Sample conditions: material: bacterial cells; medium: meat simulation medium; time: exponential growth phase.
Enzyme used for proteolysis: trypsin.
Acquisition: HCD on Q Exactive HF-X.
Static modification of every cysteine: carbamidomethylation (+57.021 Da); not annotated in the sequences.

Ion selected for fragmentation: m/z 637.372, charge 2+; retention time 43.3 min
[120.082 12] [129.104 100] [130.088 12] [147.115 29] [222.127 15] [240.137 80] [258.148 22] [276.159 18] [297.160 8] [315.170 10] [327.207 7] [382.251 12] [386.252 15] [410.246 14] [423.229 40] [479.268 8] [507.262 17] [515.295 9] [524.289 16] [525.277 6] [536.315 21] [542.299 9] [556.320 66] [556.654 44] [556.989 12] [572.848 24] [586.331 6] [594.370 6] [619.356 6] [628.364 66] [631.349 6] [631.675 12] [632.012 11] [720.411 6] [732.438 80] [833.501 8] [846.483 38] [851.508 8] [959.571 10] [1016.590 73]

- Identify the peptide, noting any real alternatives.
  {"EKGLNPVIFEK": 0.99}

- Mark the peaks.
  [(147.115, "y1"), (276.159, "y2"), (423.229, "y3"), (536.315, "y4"), (732.438, "y6"), (846.483, "y7"), (959.571, "y8"), (1016.590, "y9"), (572.848, "y10^2"), (258.148, "b2"), (315.170, "b3"), (542.299, "b5"), (851.508, "b8"), (129.104, "y1-18"), (130.088, "y1-17"), (240.137, "b2-18"), (297.160, "b3-18"), (410.246, "b4-18"), (524.289, "b5-18"), (525.277, "b5-17"), (720.411, "b7-18"), (833.501, "b8-18"), (628.364, "prec-18^2"), (586.331, "internal-PVIFE"), (120.082, "F immonium")]

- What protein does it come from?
  Flavocytochrome c (RAK27_07835, A0AAW9K2B2, Carnobacterium maltaromaticum), residues 85 to 95.

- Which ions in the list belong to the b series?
  b2, b3, b5 and b8.

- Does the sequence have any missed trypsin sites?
  1, after K2.

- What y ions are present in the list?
  y1, y2, y3, y4, y6, y7, y8, y9 and y10.